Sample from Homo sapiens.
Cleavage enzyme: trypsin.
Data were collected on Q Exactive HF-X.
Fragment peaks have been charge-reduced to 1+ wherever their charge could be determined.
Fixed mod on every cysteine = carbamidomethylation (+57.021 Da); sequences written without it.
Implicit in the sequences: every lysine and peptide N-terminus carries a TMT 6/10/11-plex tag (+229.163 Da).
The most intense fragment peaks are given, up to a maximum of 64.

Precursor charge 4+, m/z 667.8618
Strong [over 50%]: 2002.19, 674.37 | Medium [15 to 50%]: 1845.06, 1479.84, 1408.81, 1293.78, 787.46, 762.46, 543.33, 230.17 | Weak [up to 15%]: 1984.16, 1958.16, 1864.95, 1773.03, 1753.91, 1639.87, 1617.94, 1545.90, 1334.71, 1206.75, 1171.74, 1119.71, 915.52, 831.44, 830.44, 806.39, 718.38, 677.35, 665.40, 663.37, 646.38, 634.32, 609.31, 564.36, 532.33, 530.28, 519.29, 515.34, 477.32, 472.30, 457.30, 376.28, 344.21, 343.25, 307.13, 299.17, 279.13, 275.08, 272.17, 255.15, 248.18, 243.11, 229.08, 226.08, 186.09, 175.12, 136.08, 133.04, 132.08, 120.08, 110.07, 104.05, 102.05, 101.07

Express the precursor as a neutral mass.
Using (m/z − 1.00728) × 4, the mass is 2667.418 Da.

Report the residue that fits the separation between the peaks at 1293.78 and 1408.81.
For a gap of 115.03, the match is aspartate (D), with residue mass 115.03.

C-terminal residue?
Lysine (K)

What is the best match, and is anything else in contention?
LEAMIQNCADSSKPTSTK (prob. 0.99)

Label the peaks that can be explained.
y1 at 376.28, y2 at 477.32, y3 at 564.36, y4 at 665.40, y5 at 762.46, y6 at 1119.71, y7 at 1206.75, y8 at 1293.78, y9 at 1408.81, y10 at 1479.84, y11 at 1639.87, y12 at 1753.91, b1 at 343.25, b2 at 472.30, b3 at 543.33, b4 at 674.37, b5 at 787.46, b6 at 915.52, y13-17 at 1864.95, a3 at 515.34, a4 at 646.38, int. QN at 243.11, int. NC at 275.08, int. SSK at 532.33, imm. Q at 101.07, imm. E at 102.05, imm. M at 104.05, imm. C(cam) at 133.04, whole tag at 230.17

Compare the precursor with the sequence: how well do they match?
Calc. m/z 667.8618, error 0.0 ppm.

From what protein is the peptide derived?
Sterile alpha motif domain-containing protein 9 (SAMD9, Q5K651), residues 714 to 731.

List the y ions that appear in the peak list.
y1, y2, y3, y4, y5, y6, y7, y8, y9, y10, y11 and y12.

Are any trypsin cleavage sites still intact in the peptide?
None were missed.